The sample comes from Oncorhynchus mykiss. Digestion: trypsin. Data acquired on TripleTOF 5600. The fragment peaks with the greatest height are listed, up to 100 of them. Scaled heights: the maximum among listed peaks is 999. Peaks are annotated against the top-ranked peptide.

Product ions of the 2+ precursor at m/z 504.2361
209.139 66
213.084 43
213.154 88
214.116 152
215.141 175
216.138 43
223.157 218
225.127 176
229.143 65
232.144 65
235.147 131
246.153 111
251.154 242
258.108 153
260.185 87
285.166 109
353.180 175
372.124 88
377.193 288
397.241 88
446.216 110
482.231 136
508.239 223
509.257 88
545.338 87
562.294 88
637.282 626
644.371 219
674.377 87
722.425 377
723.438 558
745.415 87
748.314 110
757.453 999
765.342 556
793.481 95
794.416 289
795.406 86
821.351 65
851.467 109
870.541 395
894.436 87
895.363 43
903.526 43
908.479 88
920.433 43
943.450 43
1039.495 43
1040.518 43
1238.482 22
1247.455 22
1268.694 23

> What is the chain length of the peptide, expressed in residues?
8 residues.

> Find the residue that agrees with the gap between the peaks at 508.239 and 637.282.
It works out to 129.043, which fits glutamate (E) (residue mass 129.043).

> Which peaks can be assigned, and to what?
246.15 y2
508.24 y4
637.28 y5
765.34 y6
748.31 y6-NH3
225.13 b2-H2O
353.18 b3-H2O
482.23 b4-H2O
215.14 a2

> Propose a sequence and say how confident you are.
* ELQEMMAR - 0.99

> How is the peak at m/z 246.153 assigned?
Peak m/z 246.153 -> y2: the last 2 residues (AR), charge 1+.

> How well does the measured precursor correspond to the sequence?
m/z calculated: 504.2361. Resulting error: +0.1 ppm.

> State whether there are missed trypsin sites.
Missed sites: 0.